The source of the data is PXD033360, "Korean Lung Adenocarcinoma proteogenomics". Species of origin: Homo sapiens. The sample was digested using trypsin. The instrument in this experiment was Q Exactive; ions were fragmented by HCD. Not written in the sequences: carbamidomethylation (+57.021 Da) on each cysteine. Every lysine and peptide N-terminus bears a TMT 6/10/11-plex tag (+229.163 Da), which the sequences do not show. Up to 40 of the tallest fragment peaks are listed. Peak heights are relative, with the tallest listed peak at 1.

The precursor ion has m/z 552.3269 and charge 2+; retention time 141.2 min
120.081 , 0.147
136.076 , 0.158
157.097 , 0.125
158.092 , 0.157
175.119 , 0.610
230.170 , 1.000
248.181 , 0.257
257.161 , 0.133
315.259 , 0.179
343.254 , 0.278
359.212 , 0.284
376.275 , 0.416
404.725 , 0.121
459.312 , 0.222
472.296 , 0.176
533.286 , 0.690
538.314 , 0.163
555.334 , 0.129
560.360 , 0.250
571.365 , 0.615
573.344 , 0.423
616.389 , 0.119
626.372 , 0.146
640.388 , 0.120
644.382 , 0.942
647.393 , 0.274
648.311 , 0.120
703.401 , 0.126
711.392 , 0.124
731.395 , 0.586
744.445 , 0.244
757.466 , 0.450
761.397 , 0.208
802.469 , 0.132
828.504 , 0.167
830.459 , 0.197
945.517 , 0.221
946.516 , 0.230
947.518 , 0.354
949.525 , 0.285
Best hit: LLDCVVR
Probability correct: 0.50
Other contenders: IIDCVVR, 0.50
The sequence fits with Ile and with Leu.
Measured neutral mass: 1102.639 Da
Peaks accounted for, assuming the first: 158.092: y1-NH3, 175.119: y1, 230.170: intact tag, 257.161: y2-NH3, 315.259: a1, 343.254: b1, 533.286: y4, 571.365: b3, 648.311: y5, 703.401: a4, 731.395: b4, 761.397: y6, 802.469: a5, 830.459: b5